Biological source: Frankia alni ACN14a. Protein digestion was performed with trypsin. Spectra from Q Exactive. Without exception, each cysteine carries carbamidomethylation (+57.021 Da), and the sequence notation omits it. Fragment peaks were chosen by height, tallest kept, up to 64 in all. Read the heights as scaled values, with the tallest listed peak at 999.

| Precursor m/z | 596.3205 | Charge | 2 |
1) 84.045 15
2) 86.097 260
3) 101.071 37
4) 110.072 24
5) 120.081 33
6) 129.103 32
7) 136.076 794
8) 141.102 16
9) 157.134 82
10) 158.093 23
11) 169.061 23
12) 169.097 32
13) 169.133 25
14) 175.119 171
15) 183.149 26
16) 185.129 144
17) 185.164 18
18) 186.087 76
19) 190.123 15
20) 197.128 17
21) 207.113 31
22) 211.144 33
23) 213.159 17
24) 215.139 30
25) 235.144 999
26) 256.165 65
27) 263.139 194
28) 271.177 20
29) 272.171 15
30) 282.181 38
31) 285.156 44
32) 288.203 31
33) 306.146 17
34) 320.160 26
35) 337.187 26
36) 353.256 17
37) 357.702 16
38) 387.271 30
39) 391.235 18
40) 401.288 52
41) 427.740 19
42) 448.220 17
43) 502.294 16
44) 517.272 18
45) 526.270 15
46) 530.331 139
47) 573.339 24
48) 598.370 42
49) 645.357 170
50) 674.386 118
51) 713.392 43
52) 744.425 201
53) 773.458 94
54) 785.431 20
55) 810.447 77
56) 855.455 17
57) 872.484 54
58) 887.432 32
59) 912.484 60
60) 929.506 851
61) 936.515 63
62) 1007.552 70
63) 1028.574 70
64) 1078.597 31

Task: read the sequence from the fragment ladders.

Precursor record: m/z 596.3205 | charge 2+ | neutral mass 1190.626 Da.

Here is the y series, read from the C-terminus and starting from water plus a proton (19.018):
y1 175.119: +156.101 = R
y2 288.203: +113.084 = L/I
y3 401.288: +113.085 = L/I
y4 530.331: +129.043 = E
y5 645.357: +115.026 = D
y6 744.425: +99.068 = V
y7 872.484: +128.059 = Q
y8 929.506: +57.022 = G
y9 1028.574: +99.068 = V
Spacing between the final y ion and MH+: 163.06 = Y

The b series is read from the N-terminus and starts from a proton (1.007):
b2 263.139: +262.132 = possibly V + Y (order not shown)
b3 320.160: +57.021 = G
b4 448.220: +128.060 = Q

The peptide matched here is YVGQVDELLR; its mass is calculated as 1190.630 Da. Note that the steps do not separate L from I.

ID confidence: 0.99
Fragment annotation: a2+ 235.14; y8+ 929.51; immonium Y 136.08; immonium L/I 86.10; y6+ 744.43; b2+ 263.14; y1+ 175.12; y5+ 645.36; y4+ 530.33; int GQ 186.09; y9+ 1028.57; y8-NH3+ 912.48; y7+ 872.48; y3+ 401.29; int VGQ 285.16; immonium Q 101.07; y2+ 288.20; b3+ 320.16; y1-NH3+ 158.09; y2-NH3+ 271.18; y7-H2O++ 427.74; y7-NH3+ 855.46; b4+ 448.22; immonium E-H2O 84.05